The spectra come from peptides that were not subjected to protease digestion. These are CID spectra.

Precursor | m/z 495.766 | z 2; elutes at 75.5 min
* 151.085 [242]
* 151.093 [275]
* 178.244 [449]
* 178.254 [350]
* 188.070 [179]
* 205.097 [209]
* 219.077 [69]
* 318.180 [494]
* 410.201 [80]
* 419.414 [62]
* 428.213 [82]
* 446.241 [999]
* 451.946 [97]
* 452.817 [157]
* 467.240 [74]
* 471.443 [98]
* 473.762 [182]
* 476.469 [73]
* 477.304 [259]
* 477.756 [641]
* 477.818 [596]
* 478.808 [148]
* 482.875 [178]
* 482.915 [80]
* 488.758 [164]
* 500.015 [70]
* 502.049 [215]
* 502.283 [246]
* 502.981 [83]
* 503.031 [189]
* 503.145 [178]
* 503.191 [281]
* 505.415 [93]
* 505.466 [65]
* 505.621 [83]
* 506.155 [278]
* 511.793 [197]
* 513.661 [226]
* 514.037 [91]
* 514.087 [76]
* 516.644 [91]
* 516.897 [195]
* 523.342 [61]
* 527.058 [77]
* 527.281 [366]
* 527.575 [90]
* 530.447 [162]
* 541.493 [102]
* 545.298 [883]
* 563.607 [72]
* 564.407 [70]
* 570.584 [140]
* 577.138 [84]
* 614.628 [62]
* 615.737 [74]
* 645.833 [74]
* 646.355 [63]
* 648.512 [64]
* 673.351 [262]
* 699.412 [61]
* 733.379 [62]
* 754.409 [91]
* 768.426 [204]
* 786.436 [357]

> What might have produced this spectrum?
ASVSTVQLW
Posterior probability: 0.99

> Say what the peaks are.
446.241 (y3); 545.298 (b6); 318.180 (y2); 527.281 (b6-H2O); 786.436 (b8); 673.351 (b7); 205.097 (y1); 768.426 (b8-H2O); 428.213 (b5-H2O); 646.355 (y5); 733.379 (y6)

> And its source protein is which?
Huntingtin (HTT, P42858), residues 1664 to 1672.

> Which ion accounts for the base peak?
The peak at m/z 446.241 is y3: the last 3 residues (QLW), charge 1+.